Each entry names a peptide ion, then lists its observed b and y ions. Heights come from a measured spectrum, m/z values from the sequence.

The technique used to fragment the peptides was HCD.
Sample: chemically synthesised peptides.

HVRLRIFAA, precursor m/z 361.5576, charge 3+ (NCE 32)
161.092/3652 [y_2]
331.714/9921 [b_5(2+)]
388.256/4614 [b_6(2+)]
461.790/9823 [b_7(2+)]
473.303/9999 [y_8(2+)]
497.309/2898 [b_8(2+)]

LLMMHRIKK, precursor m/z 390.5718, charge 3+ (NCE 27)
147.113/3364 [y_1]
227.175/1256 [b_2]
275.208/379 [y_2]
341.230/1368 [y_5(2+)]
388.292/157 [y_3]
406.750/1907 [y_6(2+)]
472.270/9999 [y_7(2+)]
528.812/6825 [y_8(2+)]
544.393/541 [y_4]
681.452/1736 [y_5]
782.416/159 [b_6]
812.492/1382 [y_6]
943.533/182 [y_7]

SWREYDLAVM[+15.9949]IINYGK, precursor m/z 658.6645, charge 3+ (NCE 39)
147.113/5537 [y_1]
204.134/3166 [y_2]
274.119/803 [b_2]
367.198/2737 [y_3]
481.241/2832 [y_4]
594.325/2417 [y_5]
707.409/2179 [y_6]
837.353/9999 [b_6]
854.444/1108 [y_7]
950.437/2539 [b_7]
1021.474/4997 [b_8]
1120.542/1178 [b_9]